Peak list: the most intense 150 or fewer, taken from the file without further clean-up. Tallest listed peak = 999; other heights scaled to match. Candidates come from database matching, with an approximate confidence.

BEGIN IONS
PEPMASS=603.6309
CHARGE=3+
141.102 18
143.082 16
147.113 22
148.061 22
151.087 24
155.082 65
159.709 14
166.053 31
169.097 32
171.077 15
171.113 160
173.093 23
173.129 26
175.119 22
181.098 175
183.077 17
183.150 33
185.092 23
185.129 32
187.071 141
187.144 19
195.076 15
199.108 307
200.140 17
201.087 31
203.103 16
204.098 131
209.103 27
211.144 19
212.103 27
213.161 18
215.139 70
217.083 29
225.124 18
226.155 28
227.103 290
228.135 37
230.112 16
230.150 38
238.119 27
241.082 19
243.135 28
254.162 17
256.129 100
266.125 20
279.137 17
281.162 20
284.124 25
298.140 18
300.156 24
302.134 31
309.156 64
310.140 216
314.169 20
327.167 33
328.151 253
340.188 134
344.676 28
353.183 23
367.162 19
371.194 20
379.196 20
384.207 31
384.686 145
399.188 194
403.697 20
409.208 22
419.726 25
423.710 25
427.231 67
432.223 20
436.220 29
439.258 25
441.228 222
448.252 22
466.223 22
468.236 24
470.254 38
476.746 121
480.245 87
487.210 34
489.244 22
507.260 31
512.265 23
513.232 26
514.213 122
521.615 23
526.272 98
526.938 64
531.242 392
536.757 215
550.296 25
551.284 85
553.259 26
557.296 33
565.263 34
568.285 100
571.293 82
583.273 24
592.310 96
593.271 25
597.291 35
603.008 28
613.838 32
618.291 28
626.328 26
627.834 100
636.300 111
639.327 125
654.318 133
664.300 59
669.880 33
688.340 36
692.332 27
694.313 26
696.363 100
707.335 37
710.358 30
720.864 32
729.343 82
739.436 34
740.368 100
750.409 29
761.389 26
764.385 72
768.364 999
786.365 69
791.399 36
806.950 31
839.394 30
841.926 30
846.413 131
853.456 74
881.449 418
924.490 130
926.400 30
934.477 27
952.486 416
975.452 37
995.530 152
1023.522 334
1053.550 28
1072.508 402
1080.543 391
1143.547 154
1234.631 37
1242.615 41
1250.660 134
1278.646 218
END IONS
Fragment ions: 143.082 [int(AA)] | 155.082 [int(GP)] | 171.113 [int(PT-CO)] | 173.093 [int(AE-CO)] | 181.098 [int(PT-H2O)] | 183.077 [int(AE-H2O)] | 185.129 [int(LA)] | 187.071 [y2-NH3] | 195.076 [b2-NH3] | 199.108 [int(PT)] | 201.087 [int(AE)] | 204.098 [y2] | 212.103 [b2] | 215.139 [int(EL-CO)] | 225.124 [int(EL-H2O)] | 238.119 [int(GPT-H2O)] | 243.135 [int(EL)] | 254.162 [int(PR)] | 256.129 [int(GPT)] | 284.124 [int(TEA-H2O)] | 300.156 [int(TPT)] | 302.134 [int(TEA)] | 310.140 [int(PTE-H2O)] | 314.169 [int(AEL)] | 327.167 [int(AGPT)] | 328.151 [int(PTE)] | 353.183 [int(GPTP)] | 384.686 [b7 2+] | 399.188 [int(PTEA)] | 432.223 [b8-H2O 2+] | 441.228 [b8 2+] | 468.236 [b9-NH3 2+] | 476.746 [b9 2+] | 512.265 [b10 2+] | 513.232 [y5-H2O] | 514.213 [y5-NH3] | 531.242 [y5] | 568.285 [b5] | 597.291 [int(PTPTEA)] | 639.327 [b6] | 654.318 [int(PRAEAE)] | 729.343 [y7] | 740.368 [a7] | 768.364 [b7] | 786.365 [y8] | 839.394 [y9-H2O] | 853.456 [a8] | 881.449 [b8] | 924.490 [a9] | 934.477 [b9-H2O] | 952.486 [b9] | 995.530 [a10] | 1023.522 [b10] | 1080.543 [b11] | 1278.646 [b13]
Top hit: NPRAEAELAAGPTPTEAN
Posterior probability: 0.99
Mods: none | Elemental formula: C75H121N23O29 | Calculated mass: 1807.8701 Da | Precursor error: +0.5 ppm | Intensity explained: 61% | Bond coverage: 10 of 17 | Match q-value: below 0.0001 | Organism: Mus musculus | Precursor neutral mass: 1807.871 Da

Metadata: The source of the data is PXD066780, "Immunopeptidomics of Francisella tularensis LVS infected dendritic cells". These are peptides measured without any protease digest. Instrument | Q Exactive.